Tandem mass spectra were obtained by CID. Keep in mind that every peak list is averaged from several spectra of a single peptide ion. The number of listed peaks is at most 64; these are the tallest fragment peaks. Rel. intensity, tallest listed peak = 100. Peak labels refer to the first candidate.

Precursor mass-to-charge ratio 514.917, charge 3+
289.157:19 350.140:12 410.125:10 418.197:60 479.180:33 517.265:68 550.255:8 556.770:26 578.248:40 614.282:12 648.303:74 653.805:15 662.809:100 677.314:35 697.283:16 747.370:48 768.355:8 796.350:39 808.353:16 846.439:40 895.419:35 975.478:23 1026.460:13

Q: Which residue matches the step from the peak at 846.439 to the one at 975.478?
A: It works out to 129.039, which fits glutamate (E) (residue mass 129.043).

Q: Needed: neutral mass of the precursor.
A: It is 1541.729 Da, since (m/z − 1.00728) × 3 gives that value.

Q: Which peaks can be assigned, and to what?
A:
289.157: y3 +GGR
418.197: y4 +E
517.265: y5 +V
648.303: y6 +M
747.370: y7 +V
846.439: y8 +V
975.478: y9 +E
556.770: y10++ +H
614.282: y11++ +D
662.809: y12++ +P
697.283: b6
796.350: b7 +V
895.419: b8 +V
1026.460: b9 +M
653.805: y12-H2O++
768.355: a7
350.140: PDH internal
479.180: PDHE internal
578.248: PDHEV internal
677.314: PDHEVV internal

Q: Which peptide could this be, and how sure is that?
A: AFPDHEVVMVEGGR - 99%

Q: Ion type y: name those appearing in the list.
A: y3, y4, y5, y6, y7, y8, y9, y10, y11 and y12.

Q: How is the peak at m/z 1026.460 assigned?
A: The ion observed at m/z 1026.460 is b9. It represents the first 9 residues (AFPDHEVVM), charge 1+.

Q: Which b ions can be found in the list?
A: b6, b7, b8 and b9.

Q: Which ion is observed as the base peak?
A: The identity of the m/z 662.809 peak is y12++: the last 12 residues (PDHEVVMVEGGR), charge 2+.